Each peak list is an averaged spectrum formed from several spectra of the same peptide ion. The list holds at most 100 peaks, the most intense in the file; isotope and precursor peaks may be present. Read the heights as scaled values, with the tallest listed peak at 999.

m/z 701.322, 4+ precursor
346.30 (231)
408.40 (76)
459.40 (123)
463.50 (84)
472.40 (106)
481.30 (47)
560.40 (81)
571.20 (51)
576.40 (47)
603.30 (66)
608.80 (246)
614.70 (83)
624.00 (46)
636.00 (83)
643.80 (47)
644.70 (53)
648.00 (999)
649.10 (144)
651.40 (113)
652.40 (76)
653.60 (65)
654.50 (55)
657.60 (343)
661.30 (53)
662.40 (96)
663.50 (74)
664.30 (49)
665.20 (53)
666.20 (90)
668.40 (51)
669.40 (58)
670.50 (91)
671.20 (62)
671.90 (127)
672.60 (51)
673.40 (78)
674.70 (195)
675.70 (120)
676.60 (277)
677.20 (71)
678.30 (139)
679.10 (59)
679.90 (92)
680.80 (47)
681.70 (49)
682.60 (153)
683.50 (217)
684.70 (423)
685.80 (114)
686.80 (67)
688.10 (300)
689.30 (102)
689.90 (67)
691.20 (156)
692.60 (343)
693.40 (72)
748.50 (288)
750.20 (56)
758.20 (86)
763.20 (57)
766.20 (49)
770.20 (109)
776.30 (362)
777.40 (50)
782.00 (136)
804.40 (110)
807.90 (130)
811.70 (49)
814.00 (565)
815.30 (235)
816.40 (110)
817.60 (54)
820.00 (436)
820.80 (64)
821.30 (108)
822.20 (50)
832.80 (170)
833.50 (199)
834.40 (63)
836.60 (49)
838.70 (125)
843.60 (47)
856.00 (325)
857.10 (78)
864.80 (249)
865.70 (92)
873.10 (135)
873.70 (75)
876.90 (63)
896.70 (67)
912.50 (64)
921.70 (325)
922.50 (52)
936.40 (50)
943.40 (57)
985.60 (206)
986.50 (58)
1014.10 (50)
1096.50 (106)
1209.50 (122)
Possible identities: {"LTDTSKDGESHDEPESLQGDTTLGNR": "99%"}
Mods: none
Elemental formula: C112H180N34O50
Share of listed intensity explained: 26%
Peak annotations:
- b23+++, 820.00
- y7, 776.30
- b18+++, 657.60
- b16-H2O++, 856.00
- b17++, 921.70
- b19+++, 676.60
- b16++, 864.80
- y3, 346.30
- b18++, 985.60
- y8, 833.50
- y4, 459.40
- b15++, 821.30
- y5, 560.40
- y8 iso1, 834.40
- y6, 661.30
- b19++, 1014.10
- y7 iso1, 777.40

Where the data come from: This sample is of Rattus norvegicus origin. Fragmentation was carried out by CID. Fragment m/z values are accurate only to about 0.5.